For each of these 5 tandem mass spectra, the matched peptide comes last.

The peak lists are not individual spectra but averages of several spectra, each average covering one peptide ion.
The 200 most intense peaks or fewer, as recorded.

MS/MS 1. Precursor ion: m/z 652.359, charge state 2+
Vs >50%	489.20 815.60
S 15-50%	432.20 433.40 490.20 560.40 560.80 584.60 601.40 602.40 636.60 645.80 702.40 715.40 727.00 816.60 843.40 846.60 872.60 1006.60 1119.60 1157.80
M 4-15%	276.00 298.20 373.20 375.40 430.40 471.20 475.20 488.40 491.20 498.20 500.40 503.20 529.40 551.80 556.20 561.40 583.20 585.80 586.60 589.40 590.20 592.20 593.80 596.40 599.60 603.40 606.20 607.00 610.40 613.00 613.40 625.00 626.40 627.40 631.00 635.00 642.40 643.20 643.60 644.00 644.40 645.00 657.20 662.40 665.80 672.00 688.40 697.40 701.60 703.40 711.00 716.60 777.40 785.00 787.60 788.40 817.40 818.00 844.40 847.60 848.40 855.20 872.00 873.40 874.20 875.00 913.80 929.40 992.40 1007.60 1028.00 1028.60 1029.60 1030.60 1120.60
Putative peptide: AILC[Carbamidomethyl]MLLGGVEK (confidence 0.99)
Ion assignments:
276.00 y2+ +EK
375.40 y3+ +V
432.20 y4+ +G
489.20 y5+ +G
602.40 y6+ +L
715.40 y7+ +L
846.60 y8+ +M
1006.60 y9+ +C[Carbamidomethyl]
1119.60 y10+ +L
560.40 y10++
298.20 b3+ +AIL
589.40 b5+ +C[Carbamidomethyl]M
702.40 b6+ +L
815.60 b7+ +L
872.60 b8+ +G
929.40 b9+ +G
1028.60 b10+ +V
1157.80 b11+ +E
471.20 y5-H2O+
643.60 precursor-H2O++
490.20 y5+ M+1
603.40 y6+ M+1
703.40 b6+ M+1
716.60 y7+ M+1
816.60 b7+ M+1
847.60 y8+ M+1
873.40 b8+ M+1
1007.60 y9+ M+1
1029.60 b10+ M+1
1120.60 y10+ M+1

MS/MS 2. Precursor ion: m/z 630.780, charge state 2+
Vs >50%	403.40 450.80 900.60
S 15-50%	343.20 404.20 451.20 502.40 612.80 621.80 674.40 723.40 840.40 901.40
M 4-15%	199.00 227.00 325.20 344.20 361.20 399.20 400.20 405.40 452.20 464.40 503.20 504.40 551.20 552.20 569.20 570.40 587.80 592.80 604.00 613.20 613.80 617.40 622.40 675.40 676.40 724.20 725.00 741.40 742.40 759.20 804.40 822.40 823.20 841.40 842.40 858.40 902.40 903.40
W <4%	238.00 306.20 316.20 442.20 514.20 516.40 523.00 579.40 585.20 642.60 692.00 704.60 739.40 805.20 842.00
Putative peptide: ESGSPEGDVPMR (confidence 0.99)
Ion assignments:
306.20 y2+ +MR
403.40 y3+ +P
502.40 y4+ +V
617.40 y5+ +D
674.40 y6+ +G
900.60 y8+ +PE
450.80 y8++
361.20 b4+
858.40 b9+
343.20 b4-H2O+
741.40 b8-H2O+
840.40 b9-H2O+
621.80 precursor-H2O++
404.20 y3+ M+1
503.20 y4+ M+1
675.40 y6+ M+1
841.40 b9-H2O+ M+1

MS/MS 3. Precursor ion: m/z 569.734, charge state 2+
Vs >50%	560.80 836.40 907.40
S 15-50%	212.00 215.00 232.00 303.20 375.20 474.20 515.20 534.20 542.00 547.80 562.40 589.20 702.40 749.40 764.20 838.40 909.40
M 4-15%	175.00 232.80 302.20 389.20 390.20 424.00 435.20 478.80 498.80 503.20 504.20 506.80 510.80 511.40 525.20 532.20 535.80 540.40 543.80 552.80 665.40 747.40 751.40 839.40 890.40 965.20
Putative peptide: AC[Carbamidomethyl]ASC[Carbamidomethyl]DVAER (confidence 0.99)
Ion assignments:
175.00 y1+ +R
375.20 y3+ +AE
474.20 y4+ +V
589.20 y5+ +D
749.40 y6+ +C[Carbamidomethyl]
836.40 y7+ +S
907.40 y8+ +A
534.20 y9++ +C[Carbamidomethyl]
232.00 b2+ +AC[Carbamidomethyl]
303.20 b3+ +A
390.20 b4+ +S
665.40 b6+ +C[Carbamidomethyl]D
764.20 b7+ +V
890.40 y8-NH3+
532.20 b5-H2O+
560.80 precursor-H2O++

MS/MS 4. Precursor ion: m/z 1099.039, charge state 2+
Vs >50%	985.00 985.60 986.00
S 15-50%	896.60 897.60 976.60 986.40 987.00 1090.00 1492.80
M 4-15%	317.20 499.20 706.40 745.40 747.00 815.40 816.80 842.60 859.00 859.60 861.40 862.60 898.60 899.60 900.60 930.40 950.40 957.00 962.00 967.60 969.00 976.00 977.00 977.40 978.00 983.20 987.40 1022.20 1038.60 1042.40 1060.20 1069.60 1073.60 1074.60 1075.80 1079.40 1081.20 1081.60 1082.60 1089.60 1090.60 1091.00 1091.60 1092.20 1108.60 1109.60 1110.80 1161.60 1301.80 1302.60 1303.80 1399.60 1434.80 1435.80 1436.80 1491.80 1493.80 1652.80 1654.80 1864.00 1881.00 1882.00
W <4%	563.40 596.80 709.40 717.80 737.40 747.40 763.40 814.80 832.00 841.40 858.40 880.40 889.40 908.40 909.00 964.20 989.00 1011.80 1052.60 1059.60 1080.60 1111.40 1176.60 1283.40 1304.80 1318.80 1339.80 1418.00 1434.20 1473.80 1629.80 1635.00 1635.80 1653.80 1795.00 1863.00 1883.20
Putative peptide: IDGPVSHGPTKPDSFVMDAAR (confidence 0.99)
Ion assignments:
317.20 y3+ +AAR
563.40 y5+ +MD
896.60 y8+ +SFV
1108.60 y10+ +PD
1434.80 y13+ +PTK
1491.80 y14+ +G
985.00 y19++
706.40 b7+
763.40 b8+ +G
1089.60 b11+ +PTK
1301.80 b13+ +PD
1635.00 b16+ +SFV
1881.00 b18+ +MD
1473.80 y14-H2O+
745.40 b8-H2O+
842.60 b9-H2O+
1863.00 b18-H2O+
1864.00 b18-NH3+
1090.00 precursor-H2O++
897.60 y8+ M+1
1109.60 y10+ M+1
1435.80 y13+ M+1
1635.80 b16+ M+1
1882.00 b18+ M+1

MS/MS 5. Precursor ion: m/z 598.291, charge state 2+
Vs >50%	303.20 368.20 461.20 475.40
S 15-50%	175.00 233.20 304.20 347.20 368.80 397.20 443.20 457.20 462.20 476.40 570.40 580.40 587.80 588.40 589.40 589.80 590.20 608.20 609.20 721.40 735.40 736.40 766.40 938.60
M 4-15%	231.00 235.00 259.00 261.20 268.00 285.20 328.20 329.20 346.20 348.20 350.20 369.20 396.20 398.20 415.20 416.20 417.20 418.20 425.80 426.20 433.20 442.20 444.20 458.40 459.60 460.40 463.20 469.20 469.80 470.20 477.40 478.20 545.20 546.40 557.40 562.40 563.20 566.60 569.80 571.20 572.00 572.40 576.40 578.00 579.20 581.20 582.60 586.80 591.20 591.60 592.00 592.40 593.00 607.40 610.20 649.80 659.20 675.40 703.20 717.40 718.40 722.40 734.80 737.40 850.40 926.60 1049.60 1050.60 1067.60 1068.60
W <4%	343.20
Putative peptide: Q[Gln->pyro-Glu]FSDFLGDRK (confidence 0.99)
Ion assignments:
303.20 y2+ +RK
418.20 y3+ +D
475.40 y4+ +G
588.40 y5+ +L
735.40 y6+ +F
368.20 y6++
850.40 y7+ +D
425.80 y7++
259.00 b2+ +Q[Gln->pyro-Glu]F
346.20 b3+ +S
461.20 b4+ +D
608.20 b5+ +F
721.40 b6+ +L
285.20 y2-H2O+
570.40 y5-H2O+
717.40 y6-H2O+
328.20 b3-H2O+
329.20 b3-NH3+
443.20 b4-H2O+
433.20 a4+
462.20 b4+ M+1
476.40 y4+ M+1
609.20 b5+ M+1
722.40 b6+ M+1
736.40 y6+ M+1

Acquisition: The biological material was derived from Danio rerio. Spectra were acquired by CID fragmentation. Fragment masses are of low resolution, good to about 0.5 m/z.